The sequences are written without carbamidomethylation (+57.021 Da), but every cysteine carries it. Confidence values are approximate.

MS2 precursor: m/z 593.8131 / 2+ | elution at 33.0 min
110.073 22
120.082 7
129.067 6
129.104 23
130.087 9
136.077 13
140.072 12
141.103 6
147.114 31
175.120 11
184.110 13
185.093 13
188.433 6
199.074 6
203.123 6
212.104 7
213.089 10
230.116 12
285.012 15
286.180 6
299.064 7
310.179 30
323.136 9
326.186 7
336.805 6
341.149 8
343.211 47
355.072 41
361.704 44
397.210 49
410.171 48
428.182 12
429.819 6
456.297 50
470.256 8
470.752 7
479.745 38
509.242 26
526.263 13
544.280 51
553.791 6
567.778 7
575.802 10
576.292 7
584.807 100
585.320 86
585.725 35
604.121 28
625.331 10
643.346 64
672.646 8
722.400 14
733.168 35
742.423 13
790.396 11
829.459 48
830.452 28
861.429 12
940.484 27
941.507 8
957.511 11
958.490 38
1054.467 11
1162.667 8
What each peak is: 120.08: imm F, 129.10: y1-H2O, 130.09: y1-NH3, 136.08: imm Y, 147.11: y1, 212.10: b2-H2O, 213.09: b2-NH3, 230.12: b2, 286.18: internal SVV, 310.18: y2, 341.15: b3-NH3, 397.21: y3, 428.18: b4-NH3, 470.26: y8-H2O++, 470.75: y8-NH3++, 526.26: b5-H2O, 544.28: b5, 584.81: precursor-H2O++, 625.33: b6-H2O, 643.35: b6, 742.42: y6, 829.46: y7, 940.48: y8-NH3, 957.51: y8
Best hit: QTQSVVFSYK (high)
PTMs: none
Calculated monoisotopic mass: 1185.6030 Da
Mass error: +7.3 ppm
Matched intensity: 42%
Bond coverage: 8 of 9
Source protein: Collagen alpha-1(IX) chain (COL9A1, P20849)
Protein's organism: Homo sapiens

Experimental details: The sample originates from Homo sapiens. Acquired with HCD fragmentation.